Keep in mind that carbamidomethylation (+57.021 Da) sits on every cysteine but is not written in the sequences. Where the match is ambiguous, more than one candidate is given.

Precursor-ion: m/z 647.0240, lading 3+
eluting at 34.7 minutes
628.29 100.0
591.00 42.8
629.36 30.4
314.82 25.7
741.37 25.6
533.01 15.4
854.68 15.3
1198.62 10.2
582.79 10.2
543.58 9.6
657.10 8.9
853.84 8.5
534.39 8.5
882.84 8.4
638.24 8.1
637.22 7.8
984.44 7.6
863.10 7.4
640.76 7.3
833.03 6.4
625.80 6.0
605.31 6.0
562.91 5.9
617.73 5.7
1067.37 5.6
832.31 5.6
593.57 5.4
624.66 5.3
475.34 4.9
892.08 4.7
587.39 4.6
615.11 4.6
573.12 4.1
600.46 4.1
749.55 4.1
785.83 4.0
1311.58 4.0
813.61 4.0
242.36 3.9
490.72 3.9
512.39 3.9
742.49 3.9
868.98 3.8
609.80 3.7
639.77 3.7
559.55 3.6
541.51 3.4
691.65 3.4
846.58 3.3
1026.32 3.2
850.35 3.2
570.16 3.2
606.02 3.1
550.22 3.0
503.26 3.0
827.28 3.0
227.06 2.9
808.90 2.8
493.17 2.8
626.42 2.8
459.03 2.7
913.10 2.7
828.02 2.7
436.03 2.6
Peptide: TIAASDPTNLTLLPEQVR
Certainty: good
PTMs: none; Chemical formula: C84H143N23O29; Matched intensity: 61%; Backbone bonds with an ion: 6 of 17; Observed mass: 1938.050 Da
Annotated peaks:
y5 2+ 314.82
b11-H2O 2+ 534.39
b11 2+ 543.58
y10-H2O 2+ 582.79
b12-H2O 2+ 591.00
y5 628.29
y5 13C 629.36
b7-H2O 638.24
y6 741.37
y6 13C 742.49
y16-H2O 2+ 853.84
y16-NH3 2+ or y7 854.68
y16 2+ 863.10
b17 2+ 882.84
b10 984.44
b12 1198.62
b13 1311.58

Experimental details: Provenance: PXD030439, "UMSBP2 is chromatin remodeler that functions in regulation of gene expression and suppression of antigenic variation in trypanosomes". Sample origin: Trypanosoma brucei. Sample conditions: material: cell lysate; treatment: affinity pull-down with TbUMSBP2 bait; extract: high-salt eluate, SDS-PAGE gel band, tryptic digest. The digesting enzyme was trypsin. Peptides were fragmented with CID and the spectra were recorded on LTQ Orbitrap. Fragment tolerance: 0.5 m/z.